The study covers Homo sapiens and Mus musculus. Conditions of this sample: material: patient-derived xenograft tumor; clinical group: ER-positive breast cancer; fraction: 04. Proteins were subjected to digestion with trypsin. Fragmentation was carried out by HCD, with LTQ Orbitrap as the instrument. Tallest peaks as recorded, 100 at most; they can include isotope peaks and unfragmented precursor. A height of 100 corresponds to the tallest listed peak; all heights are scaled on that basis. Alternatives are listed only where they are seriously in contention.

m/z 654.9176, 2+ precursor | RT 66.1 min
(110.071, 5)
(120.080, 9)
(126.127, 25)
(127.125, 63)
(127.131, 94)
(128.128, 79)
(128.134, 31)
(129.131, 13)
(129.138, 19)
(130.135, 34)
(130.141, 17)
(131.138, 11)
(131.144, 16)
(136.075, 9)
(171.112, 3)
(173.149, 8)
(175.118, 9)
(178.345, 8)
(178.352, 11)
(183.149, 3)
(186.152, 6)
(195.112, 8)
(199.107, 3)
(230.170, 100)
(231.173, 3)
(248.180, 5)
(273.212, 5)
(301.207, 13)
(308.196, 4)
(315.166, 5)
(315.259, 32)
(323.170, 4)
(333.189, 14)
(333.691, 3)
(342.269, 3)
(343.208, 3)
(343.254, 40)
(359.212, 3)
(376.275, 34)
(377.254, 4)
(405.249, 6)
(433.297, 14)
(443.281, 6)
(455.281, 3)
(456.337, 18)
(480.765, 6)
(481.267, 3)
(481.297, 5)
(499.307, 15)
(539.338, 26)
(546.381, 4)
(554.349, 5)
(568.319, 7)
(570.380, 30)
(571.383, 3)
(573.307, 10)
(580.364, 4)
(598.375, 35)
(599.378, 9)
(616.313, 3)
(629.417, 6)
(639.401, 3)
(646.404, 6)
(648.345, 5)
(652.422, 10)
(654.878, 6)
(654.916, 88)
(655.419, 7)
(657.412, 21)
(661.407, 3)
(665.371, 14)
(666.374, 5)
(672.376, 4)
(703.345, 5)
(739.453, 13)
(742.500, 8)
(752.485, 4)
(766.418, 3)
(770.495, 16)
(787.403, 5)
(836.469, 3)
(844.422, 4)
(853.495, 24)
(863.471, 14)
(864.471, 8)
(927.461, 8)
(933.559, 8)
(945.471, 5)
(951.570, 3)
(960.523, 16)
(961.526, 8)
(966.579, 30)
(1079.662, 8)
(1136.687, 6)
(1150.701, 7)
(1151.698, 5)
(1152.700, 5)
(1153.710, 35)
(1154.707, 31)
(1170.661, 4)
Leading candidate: (tmt)-IINSLYK(tmt)
How sure: high
Elemental formula: C56[13C]8H107N11[15N]2O15; Mass error: -0.9 ppm; Share of listed intensity explained: 66%; Cleavages seen: 6 of 6; Precursor neutral mass: 1307.821 Da; Cleavage: one end was not made by the enzyme; Order not fixed by the main ion series: none
Fragment matches:
y1	376.275
y2	539.338
y3	652.422
y4	739.453
y5	853.495
y6	966.579
b1	343.254
b2	456.337
b3	570.380
b4	657.412
b5	770.495
b6	933.559
y5-NH3	836.469
b4-H2O	639.401
b5-H2O	752.485
a1	315.259
a4	629.417
a5	742.500
prec-NH3++	646.404
prec++	654.916
int(INS)	315.166
imm Y	136.075
intact tag	230.170
reporter	126.127
reporter	127.125
reporter	127.131
reporter	128.128
reporter	128.134
reporter	129.131
reporter	129.138
reporter	130.135
reporter	130.141
reporter	131.138
reporter	131.144
intact tag iso1	231.173
b3 iso1	571.383
prec++ iso1	655.419